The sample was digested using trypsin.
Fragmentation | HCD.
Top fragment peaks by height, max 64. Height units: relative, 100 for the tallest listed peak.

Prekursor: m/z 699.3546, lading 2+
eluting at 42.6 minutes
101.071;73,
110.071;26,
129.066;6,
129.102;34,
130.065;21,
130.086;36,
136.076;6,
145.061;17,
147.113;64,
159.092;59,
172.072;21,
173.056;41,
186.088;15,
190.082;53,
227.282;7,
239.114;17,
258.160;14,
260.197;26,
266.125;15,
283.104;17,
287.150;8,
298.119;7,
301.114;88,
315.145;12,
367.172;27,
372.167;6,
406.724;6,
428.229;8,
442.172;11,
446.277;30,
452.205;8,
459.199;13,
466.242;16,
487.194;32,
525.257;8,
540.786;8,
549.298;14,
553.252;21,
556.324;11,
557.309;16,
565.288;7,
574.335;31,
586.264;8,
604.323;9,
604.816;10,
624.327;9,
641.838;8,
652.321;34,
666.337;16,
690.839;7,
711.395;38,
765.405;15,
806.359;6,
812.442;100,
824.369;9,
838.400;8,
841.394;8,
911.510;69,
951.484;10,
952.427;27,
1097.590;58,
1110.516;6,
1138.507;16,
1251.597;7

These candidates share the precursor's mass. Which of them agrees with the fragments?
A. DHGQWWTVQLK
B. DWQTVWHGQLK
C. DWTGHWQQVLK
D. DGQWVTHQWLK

The peptide is DGQWVTHQWLK (D). Compare the matched b and y ions: 5 for A, 5 for B, 5 for C and 19 for D.

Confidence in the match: very high, 99%
Marked peaks:
101.071,Q immonium
110.071,H immonium
129.102,y1-H2O
130.086,y1-NH3
145.061,a2
147.113,y1
159.092,W immonium
173.056,b2
186.088,internal-GQ
239.114,internal-TH
260.197,y2
266.125,internal-HQ
283.104,b3-H2O
287.150,internal-QW-CO
301.114,b3
315.145,internal-QW
367.172,internal-THQ
372.167,internal-GQW
406.724,y6 2+
428.229,internal-QWL
446.277,y3
452.205,internal-HQW
459.199,a4
466.242,internal-VTHQ
487.194,b4
540.786,y8-NH3 2+
549.298,y8 2+
553.252,internal-THQW
556.324,y4-H2O
557.309,y4-NH3
565.288,internal-HQWL
574.335,y4
586.264,b5
604.323,y9-H2O 2+
604.816,y9-NH3 2+
641.838,y10 2+
690.839,p-NH3 2+
711.395,y5
806.359,b7-H2O
812.442,y6
824.369,b7
911.510,y7
952.427,b8
1097.590,y8
1110.516,a9
1138.507,b9
1251.597,b10